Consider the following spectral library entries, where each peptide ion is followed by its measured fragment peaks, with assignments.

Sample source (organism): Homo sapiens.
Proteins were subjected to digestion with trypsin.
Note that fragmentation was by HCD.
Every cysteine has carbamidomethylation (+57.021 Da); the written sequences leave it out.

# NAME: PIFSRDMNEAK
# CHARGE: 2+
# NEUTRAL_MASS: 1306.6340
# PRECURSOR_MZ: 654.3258
m/z,intensity (%),Annotation
101.071,2,
110.072,4,
120.081,23,F immonium
129.103,68,y1-H2O
130.087,33,y1-NH3
136.076,4,
147.113,63,y1
183.150,100,a2
191.119,9,
197.130,5,
200.140,13,y2-H2O
201.123,2,y2-NH3
204.136,4,
211.145,41,b2
218.151,61,y2
219.113,6,
244.093,2,int. NE
260.198,14,
329.184,9,y3-H2O
358.214,6,b3
367.234,9,
395.231,12,
461.238,2,y4
481.233,8,b8++
489.212,5,
522.808,5,
531.756,14,
545.756,26,b9++
549.256,17,y9++
567.278,4,
567.783,7,
568.303,2,
581.274,5,b10++
592.277,13,y5
601.350,5,b5
605.800,9,y10++
645.317,8,p-H2O++
645.818,17,p-NH3++
707.308,2,y6
716.376,15,b6
751.324,6,
847.415,8,b7
852.372,5,
880.359,15,
933.415,5,y8-NH3
950.443,8,y8
951.409,14,
952.395,5,
961.462,17,b8
962.448,8,
969.409,5,
1062.506,28,a9
1063.492,8,
1064.480,2,
1073.492,2,
1079.488,7,y9-H2O
1080.477,14,y9-NH3
1090.501,49,b9
1097.512,47,y9
1133.537,8,
1161.539,26,b10
1179.546,7,
1210.577,7,
1211.596,3,
END
How sure: 0.99

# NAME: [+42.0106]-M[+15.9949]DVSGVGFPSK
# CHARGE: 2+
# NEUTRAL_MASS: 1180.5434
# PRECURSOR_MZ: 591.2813
m/z,intensity (%),Annotation
101.072,7,
120.081,6,F immonium
129.103,13,y1-H2O
130.087,7,y1-NH3
136.076,59,
147.113,15,y1
148.043,3,
157.134,10,
162.059,5,a1
171.113,3,
185.093,4,
185.129,4,
187.108,14,
190.054,59,b1
199.181,18,
201.124,3,
204.135,13,
214.156,4,
216.135,3,y2-H2O
226.119,3,
227.176,7,
234.145,8,y2
242.150,6,
249.160,100,
277.155,60,
302.136,3,int. DVS
305.081,30,b2
313.187,17,y3-H2O
331.198,53,y3
345.219,3,
360.226,5,
376.154,8,a3
390.239,14,
396.702,3,
404.150,12,b3
443.264,7,
458.260,3,
476.181,3,
478.267,7,y4
489.785,5,
490.285,6,
507.261,10,
527.300,5,
530.193,3,b5-H2O
535.289,12,y5
555.315,18,
582.291,4,
589.268,3,
615.312,22,
622.286,4,
634.352,3,y6
656.362,8,
674.375,4,
679.310,41,
691.378,9,y7
728.394,15,
755.428,4,
778.411,24,y8
792.394,29,
841.479,20,
868.508,3,
877.475,4,y9
905.478,32,
992.510,10,y10
END
How sure: 0.99

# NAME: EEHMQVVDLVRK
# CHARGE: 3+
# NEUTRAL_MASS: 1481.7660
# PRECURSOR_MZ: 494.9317
m/z,intensity (%),Annotation
101.072,8,Q immonium
102.056,8,a1
110.072,23,H immonium
120.081,11,
129.103,24,y1-H2O
130.087,16,y1-NH3
136.076,7,
143.118,19,
147.113,29,y1
169.134,10,
171.113,15,
173.129,18,
175.119,6,
183.114,8,
187.144,6,
197.129,9,
201.124,14,
215.104,8,int. VD
215.140,6,
233.166,7,
234.146,27,
258.147,7,
258.188,11,y4++
269.108,7,int. HM
274.188,8,
286.189,8,y2-NH3
303.214,7,y2
305.128,10,
315.204,8,
315.701,7,y5++
319.123,8,b5-H2O++
346.148,9,
354.660,9,
363.666,7,
378.142,30,b3-H2O
381.214,6,
387.272,16,
394.214,7,
396.153,17,b3
397.163,6,
402.284,20,y3
428.249,9,
481.188,7,
489.262,6,
502.300,31,
509.184,16,b4-H2O
515.371,37,y4
526.211,13,int. EHMQ
527.194,11,b4
591.299,6,
601.373,8,
612.381,6,y5-H2O
613.351,15,
630.396,100,y5
632.380,17,
637.241,40,b5-H2O
655.252,33,b5
729.467,25,y6
736.312,18,b6-H2O
754.321,24,b6
787.416,6,
788.418,6,
820.465,14,
874.458,6,
END
How sure: 0.99